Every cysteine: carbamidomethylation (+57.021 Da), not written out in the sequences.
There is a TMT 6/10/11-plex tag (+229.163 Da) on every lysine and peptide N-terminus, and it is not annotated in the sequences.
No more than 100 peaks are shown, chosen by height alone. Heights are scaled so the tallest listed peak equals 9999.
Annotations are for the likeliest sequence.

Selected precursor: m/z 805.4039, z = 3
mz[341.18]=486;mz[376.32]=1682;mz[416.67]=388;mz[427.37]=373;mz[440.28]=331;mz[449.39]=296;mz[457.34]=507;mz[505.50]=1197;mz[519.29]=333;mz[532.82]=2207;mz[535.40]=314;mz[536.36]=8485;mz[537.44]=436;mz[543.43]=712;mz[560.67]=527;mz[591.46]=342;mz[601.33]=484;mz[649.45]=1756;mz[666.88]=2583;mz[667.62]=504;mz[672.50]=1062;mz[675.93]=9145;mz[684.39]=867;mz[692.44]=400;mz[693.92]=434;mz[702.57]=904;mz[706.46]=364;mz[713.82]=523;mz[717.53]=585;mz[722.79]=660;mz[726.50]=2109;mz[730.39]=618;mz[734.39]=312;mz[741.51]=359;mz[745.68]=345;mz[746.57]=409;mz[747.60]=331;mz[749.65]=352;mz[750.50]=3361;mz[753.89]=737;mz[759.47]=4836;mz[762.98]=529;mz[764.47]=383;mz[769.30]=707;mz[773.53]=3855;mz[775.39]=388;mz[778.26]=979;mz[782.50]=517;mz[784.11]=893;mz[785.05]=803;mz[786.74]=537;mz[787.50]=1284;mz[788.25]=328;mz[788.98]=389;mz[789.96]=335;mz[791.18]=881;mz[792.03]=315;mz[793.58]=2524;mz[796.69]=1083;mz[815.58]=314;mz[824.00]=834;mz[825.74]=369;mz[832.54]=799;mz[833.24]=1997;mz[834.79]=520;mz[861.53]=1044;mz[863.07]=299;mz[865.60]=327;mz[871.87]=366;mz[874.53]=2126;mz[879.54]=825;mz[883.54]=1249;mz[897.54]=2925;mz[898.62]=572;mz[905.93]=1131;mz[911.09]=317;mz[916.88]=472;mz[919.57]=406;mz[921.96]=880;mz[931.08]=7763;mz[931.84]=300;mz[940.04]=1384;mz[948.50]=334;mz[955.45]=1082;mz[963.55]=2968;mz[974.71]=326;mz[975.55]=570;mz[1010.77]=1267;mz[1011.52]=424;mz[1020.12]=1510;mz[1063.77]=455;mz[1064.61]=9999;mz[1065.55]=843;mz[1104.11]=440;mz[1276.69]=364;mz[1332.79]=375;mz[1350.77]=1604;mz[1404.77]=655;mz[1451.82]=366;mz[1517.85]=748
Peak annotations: y1+ (376.32), y2+ (536.36), y3+ (649.45), y4+ (750.50), y5+ (897.54), y9+ (1350.77), y9++ (675.93), y10+ (1451.82), y10++ (726.50), b2+ (457.34), b4+ (672.50), b5+ (832.54), b6+ (963.55), b7+ (1064.61), b7++ (532.82), b9+ (1276.69), b10+ (1404.77), b11+ (1517.85), b11++ (759.47), b12++ (833.24), b13++ (883.54), b14++ (940.04), b15++ (1020.12), y2-NH3+ (519.29), y5-H2O+ (879.54), y9-H2O+ (1332.79), y9-H2O++ (666.88), b12-H2O++ (824.00), b13-H2O++ (874.53), b14-H2O++ (931.08), y2+ isotope (537.44), y5+ isotope (898.62), b7+ isotope (1065.55)
Candidate: NISQCMTPDQLM[+15.9949]TLCK, probability 99%
Theoretical neutral mass: 2413.1879 Da
Bond coverage: 12 of 15
Source protein: HEAT repeat-containing protein 3 (HEATR3, Q7Z4Q2)
Protein positions: 530-545
Order not shown by the fragments: N1-I2, S3-Q4, P8-D9

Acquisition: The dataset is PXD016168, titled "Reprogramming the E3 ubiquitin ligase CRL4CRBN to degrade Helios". Source species: Homo sapiens. Experimental condition: run type: fraction series; strain: Jurkat; material: cells; health: T-cell acute lymphoblastic leukemia cell line; time: 4 hours; tmt channels: vehicle (DMSO) x3, ALV1 1 µM, ALV2 1 µM; fraction: 16. The peptides come from proteins digested with trypsin. These are CID spectra acquired on Orbitrap Fusion Lumos. The fragment scans are low resolution (about ±0.5 m/z).